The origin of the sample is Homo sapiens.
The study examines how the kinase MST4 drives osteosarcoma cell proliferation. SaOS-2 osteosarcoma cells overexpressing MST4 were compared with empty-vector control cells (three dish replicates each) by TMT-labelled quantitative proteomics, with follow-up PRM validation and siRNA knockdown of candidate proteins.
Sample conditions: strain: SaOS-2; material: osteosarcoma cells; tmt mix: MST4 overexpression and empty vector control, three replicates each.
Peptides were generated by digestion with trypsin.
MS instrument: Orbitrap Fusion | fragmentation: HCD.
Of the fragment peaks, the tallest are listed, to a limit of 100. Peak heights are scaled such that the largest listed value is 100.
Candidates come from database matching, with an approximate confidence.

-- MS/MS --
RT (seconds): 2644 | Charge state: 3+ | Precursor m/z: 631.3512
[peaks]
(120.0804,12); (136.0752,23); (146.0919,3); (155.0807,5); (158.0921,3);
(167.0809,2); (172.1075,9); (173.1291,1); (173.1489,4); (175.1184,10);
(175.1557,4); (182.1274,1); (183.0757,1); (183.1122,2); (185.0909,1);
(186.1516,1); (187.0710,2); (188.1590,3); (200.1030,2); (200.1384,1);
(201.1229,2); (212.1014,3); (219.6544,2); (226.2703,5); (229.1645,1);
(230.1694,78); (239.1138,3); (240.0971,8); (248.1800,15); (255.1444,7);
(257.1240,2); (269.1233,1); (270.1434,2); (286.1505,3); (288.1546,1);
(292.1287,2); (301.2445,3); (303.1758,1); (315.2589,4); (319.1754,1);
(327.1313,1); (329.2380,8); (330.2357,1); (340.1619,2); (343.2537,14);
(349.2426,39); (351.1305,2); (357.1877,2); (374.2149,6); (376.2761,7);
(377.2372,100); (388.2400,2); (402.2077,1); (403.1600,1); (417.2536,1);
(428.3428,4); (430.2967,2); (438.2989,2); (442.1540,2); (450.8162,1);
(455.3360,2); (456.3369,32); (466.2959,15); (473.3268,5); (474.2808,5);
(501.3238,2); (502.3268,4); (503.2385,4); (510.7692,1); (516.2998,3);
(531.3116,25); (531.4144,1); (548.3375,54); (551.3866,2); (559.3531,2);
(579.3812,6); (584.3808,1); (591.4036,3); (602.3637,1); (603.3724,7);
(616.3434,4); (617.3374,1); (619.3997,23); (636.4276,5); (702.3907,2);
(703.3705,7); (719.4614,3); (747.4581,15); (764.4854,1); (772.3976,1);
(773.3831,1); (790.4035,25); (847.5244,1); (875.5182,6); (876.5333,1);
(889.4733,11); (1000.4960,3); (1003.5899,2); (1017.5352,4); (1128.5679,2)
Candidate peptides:
* [TMT6plex]-LIYQQQVSSLEAQR (99%)
Modified residues: a TMT 6/10/11-plex tag on the N-terminus
Chemical formula: C80[13C]4H139N22[15N]O26
Theoretical neutral mass: 1891.0366 Da
Cleavages seen: 12 of 13
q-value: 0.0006
Source protein: Centrosomal protein of 63 kDa (CEP63, Q96MT8)
Protein positions: 161-174
Neutral mass: 1891.032 Da
Order taken from the database: L10-E11
Ion assignments:
230.17,tag ion
456.34,b_2
790.40,y_7
136.08,immonium Y
619.40,b_3
747.46,b_4
343.25,b_1
889.47,y_8
175.12,y_1
703.37,y_6
374.21,y_3
875.52,b_5
1017.54,y_9
616.34,y_5
315.26,a_1
428.34,a_2
286.15,y_2-NH3
158.09,y_1-NH3
591.40,a_3
719.46,a_4
1000.50,y_9-NH3
270.14,int. SSL-H2O
357.19,y_3-NH3
1128.57,y_10-NH3
847.52,a_5
303.18,y_2
772.40,y_7-H2O
773.38,y_7-NH3
288.15,int. SSL